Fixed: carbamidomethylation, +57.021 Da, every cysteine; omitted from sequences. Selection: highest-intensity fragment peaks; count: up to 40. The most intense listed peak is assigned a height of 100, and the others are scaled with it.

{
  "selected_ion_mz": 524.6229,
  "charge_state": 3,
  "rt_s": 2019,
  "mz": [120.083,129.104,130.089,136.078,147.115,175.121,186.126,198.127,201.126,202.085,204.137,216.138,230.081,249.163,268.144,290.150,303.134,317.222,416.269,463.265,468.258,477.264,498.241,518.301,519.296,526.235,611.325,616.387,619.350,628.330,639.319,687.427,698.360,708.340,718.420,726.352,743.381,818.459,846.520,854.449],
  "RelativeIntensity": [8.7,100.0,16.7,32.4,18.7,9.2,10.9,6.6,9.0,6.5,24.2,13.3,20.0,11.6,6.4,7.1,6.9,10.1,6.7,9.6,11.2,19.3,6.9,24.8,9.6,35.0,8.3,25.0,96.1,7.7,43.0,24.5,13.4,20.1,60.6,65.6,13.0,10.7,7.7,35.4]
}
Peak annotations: y1 = 147.115; y2 = 204.137; y3 = 317.222; y4²⁺ = 216.138; y5 = 518.301; y6 = 619.350; y7 = 718.420; y8 = 846.520; b2 = 268.144; b4 = 526.235; b5 = 639.319; b6 = 726.352; b7 = 854.449; b8²⁺ = 477.264; b11²⁺ = 628.330; y1-H2O = 129.104; y1-NH3 = 130.089; y2-H2O = 186.126; b6-H2O = 708.340; b8-H2O²⁺ = 468.258; a4 = 498.241; a5 = 611.325; a6 = 698.360; internal-LS = 201.126; internal-SN = 202.085; internal-TSN = 303.134
Peptide call: [-17.0265]-QREELSKVTSNLGK
Estimated confidence: very high
Molecular formula: C66H114N20O24; Calculated mass: 1570.8315 Da; Explained intensity: 78%; Backbone bonds with an ion: 11 of 13; Taxon: Homo sapiens; Neutral mass: 1570.847 Da; Residues whose order the peaks leave open: Q1-R2

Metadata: Species sampled: Homo sapiens. Cleaved with trypsin. Fragmentation method: HCD.